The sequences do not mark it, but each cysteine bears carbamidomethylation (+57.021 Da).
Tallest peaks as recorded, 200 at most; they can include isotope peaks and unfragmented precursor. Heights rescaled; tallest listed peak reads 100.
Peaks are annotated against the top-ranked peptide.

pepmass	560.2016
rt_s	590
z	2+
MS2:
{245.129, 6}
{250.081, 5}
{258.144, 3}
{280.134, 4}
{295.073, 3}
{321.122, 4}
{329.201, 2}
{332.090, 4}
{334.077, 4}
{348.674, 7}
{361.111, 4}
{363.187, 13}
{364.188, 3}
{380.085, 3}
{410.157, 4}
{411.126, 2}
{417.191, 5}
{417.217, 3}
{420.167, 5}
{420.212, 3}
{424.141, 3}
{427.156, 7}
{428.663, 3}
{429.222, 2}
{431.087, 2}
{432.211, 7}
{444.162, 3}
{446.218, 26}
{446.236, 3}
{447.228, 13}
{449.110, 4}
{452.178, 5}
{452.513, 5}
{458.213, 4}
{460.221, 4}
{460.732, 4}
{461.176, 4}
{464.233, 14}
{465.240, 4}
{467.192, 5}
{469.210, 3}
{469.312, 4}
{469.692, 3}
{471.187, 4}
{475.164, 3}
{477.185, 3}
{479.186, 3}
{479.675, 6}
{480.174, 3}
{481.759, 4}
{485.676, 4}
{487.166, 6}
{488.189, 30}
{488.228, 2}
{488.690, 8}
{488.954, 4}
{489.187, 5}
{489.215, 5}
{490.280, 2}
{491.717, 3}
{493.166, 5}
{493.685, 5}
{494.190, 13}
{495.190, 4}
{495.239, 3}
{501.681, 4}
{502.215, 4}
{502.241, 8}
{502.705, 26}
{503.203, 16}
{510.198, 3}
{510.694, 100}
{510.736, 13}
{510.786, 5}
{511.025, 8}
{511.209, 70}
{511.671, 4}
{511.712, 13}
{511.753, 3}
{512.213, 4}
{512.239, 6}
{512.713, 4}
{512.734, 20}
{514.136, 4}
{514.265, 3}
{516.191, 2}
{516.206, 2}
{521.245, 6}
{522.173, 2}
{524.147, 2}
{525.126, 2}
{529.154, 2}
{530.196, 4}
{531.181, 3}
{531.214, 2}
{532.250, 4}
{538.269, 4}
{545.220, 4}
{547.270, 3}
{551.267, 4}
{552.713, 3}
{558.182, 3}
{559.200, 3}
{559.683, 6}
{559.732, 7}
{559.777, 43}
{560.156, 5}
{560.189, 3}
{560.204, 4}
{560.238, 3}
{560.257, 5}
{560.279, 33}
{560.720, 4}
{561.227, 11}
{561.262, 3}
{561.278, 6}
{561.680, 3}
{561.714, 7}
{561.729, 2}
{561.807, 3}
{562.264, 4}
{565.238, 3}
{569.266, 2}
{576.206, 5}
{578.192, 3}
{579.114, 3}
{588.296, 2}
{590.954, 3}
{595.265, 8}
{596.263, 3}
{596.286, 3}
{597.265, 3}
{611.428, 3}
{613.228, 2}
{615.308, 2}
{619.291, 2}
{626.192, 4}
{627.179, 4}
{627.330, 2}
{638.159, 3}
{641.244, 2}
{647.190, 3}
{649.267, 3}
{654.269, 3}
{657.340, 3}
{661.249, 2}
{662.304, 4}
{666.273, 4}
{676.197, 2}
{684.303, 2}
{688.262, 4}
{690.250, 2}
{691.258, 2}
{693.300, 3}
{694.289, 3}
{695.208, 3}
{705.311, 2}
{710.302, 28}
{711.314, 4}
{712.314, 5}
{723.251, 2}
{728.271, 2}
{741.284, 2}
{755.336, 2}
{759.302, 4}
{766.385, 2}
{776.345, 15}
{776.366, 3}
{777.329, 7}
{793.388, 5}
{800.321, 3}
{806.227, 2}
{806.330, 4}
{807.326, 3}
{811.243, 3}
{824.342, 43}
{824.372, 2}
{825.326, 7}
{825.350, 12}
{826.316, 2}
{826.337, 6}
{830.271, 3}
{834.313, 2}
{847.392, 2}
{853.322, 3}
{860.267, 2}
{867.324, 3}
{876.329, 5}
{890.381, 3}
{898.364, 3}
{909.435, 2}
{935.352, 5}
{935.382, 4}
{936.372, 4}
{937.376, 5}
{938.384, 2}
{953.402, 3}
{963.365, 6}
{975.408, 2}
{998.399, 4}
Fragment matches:
mz,ion
363.187,y_3+
464.233,y_4+
595.265,y_5+
710.302,y_6+
824.342,y_7+
525.126,b_4+
258.144,y_2-H2O+
446.218,y_4-H2O+
806.330,y_7-H2O+
935.382,y_8-NH3+
427.156,b_4-H3PO4+
638.159,b_5-H2O+
511.209,prec-H3PO4++
560.204,prec++
364.188,y_3+ M+1
465.240,y_4+ M+1
511.712,prec-H3PO4++ M+1
512.213,prec-H3PO4++ M+2
512.713,prec-H3PO4++ M+3
596.263,y_5+ M+1
825.350,y_7+ M+1
Interpretation: S(ph)QNDMTSEK, probability 99%
Molecular formula: C39H67N12O22PS
Calculated mass: 1118.3951 Da
Mass error: -5.8 ppm
Intensity explained: 23%
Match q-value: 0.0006
Source protein: Synaptotagmin-like protein 3 (SYTL3, Q4VX76)
Taxon: Homo sapiens

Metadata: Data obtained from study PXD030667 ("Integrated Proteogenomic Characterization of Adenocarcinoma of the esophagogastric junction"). The sample was sourced from Homo sapiens. Proteins were cut into peptides with trypsin. Instrument for these spectra: autoflex.